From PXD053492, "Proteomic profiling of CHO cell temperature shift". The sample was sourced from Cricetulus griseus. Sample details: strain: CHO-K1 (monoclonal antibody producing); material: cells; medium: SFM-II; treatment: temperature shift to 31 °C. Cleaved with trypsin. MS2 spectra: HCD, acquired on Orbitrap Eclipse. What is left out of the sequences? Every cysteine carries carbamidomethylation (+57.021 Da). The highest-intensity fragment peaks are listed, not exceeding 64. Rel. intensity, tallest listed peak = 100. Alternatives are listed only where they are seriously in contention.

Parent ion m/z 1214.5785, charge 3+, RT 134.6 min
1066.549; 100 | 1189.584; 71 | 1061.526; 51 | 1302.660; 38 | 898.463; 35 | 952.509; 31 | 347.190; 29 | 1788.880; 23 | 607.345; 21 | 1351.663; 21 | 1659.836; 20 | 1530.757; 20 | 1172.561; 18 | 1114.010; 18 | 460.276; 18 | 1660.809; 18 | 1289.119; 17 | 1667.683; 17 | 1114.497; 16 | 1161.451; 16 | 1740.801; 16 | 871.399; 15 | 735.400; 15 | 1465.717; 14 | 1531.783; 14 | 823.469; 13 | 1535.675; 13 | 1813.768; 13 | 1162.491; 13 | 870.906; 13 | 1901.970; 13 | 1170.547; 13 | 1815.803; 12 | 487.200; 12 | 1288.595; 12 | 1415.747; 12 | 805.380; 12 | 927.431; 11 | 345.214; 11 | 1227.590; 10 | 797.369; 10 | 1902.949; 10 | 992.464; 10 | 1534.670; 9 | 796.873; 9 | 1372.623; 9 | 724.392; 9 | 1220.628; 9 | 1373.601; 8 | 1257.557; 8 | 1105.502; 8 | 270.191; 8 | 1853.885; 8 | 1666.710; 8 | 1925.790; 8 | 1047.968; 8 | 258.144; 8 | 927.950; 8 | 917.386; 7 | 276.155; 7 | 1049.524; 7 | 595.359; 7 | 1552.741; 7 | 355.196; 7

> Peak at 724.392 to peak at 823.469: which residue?
Between the peaks lies a gap of 99.077, matching valine (V), for which the residue mass is 99.068.

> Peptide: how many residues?
Residue count: 31.

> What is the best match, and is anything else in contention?
IRLPDEVENPGMNSGMLEEDLIQYYQFLAEK 0.99

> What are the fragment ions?
b9 (1066.549) | y9 (1189.584) | y8 (1061.526) | y10 (1302.660) | y7 (898.463) | b8 (952.509) | y3 (347.190) | y14 (1788.880) | y5 (607.345) | b12 (1351.663) | y13 (1659.836) | y12 (1530.757) | y9-NH3 (1172.561) | b20++ (1114.010) | y4 (460.276) | b16 (1740.801) | b16++ 13C (871.399) | y6 (735.400) | b13 (1465.717) | b7 (823.469) | b16++ (870.906) | y15 (1901.970) | b21++ (1170.547) | internal-LEED (487.200) | y22++ (1288.595) | y11 (1415.747) | b15++ (805.380) | b17++ (927.431) | b15-NH3++ 13C (797.369) | b15-NH3++ (796.873) | b24++ (1372.623) | b6 (724.392) | b11 (1220.628) | b20-NH3++ (1105.502) | b2 (270.191) | b17 (1853.885) | b19-NH3++ (1047.968) | y2-H2O (258.144) | y2 (276.155) | b9-NH3 (1049.524) | b5 (595.359) | b14 (1552.741)

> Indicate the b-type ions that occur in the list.
b2, b5, b6, b7, b8, b9, b11, b12, b13, b14, b15, b16, b17, b20, b21 and b24.

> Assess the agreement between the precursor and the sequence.
Calculation gives m/z 1214.5883, hence an error of -8.0 ppm.

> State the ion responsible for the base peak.
m/z 1066.549: b9, the first 9 residues (IRLPDEVEN), charge 1+.